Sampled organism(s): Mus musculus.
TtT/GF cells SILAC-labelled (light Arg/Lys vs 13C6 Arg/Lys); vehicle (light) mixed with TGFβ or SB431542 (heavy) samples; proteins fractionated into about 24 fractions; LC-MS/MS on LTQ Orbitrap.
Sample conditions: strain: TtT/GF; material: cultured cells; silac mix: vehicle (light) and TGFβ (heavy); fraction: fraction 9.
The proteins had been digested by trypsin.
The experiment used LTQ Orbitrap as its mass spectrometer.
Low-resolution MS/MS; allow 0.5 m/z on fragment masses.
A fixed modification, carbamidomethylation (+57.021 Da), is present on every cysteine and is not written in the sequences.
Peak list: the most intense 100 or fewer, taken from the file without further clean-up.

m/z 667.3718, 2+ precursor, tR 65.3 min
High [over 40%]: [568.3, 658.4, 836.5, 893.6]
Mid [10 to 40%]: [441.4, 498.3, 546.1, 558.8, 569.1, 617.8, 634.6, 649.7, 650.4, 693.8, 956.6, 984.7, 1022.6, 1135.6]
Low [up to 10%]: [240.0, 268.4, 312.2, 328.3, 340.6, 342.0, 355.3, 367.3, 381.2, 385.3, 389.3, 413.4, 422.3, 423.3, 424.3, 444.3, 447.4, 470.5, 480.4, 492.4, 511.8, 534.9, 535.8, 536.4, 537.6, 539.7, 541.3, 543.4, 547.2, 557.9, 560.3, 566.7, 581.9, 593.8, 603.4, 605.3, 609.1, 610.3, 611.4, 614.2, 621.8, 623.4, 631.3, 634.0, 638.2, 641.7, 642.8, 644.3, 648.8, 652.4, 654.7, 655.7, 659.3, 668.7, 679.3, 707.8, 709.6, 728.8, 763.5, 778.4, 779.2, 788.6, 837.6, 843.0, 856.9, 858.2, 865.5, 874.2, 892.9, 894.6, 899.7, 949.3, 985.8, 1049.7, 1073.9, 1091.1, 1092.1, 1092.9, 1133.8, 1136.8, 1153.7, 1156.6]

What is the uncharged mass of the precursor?
1332.729 Da, i.e. (m/z − 1.00728) × 2.

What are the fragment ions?
* 328.3 = y2 +FR[Label:13C(6)]
* 385.3 = y3 +G
* 836.5 = y7
* 893.6 = y8 +G
* 447.4 = y8++
* 1022.6 = y9 +E
* 511.8 = y9++
* 1135.6 = y10 +L
* 568.3 = y10++
* 441.4 = b4
* 498.3 = b5 +G
* 763.5 = b8 +PAP
* 1153.7 = b11 +WGF
* 367.3 = y3-H2O
* 423.3 = b4-H2O
* 480.4 = b5-H2O
* 413.4 = a4
* 658.4 = precursor-H2O++
* 837.6 = y7 isotope
* 894.6 = y8 isotope
* 1136.8 = y10 isotope

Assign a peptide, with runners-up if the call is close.
VVLEGPAPWGFR[Label:13C(6)]
Estimated confidence: almost certain, 99%

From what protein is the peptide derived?
PDZ and LIM domain protein 7 (Pdlim7, Q3TJD7), residues 6 to 17.

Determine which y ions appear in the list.
y2, y3, y7, y8, y9 and y10.

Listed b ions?
b4, b5, b8 and b11.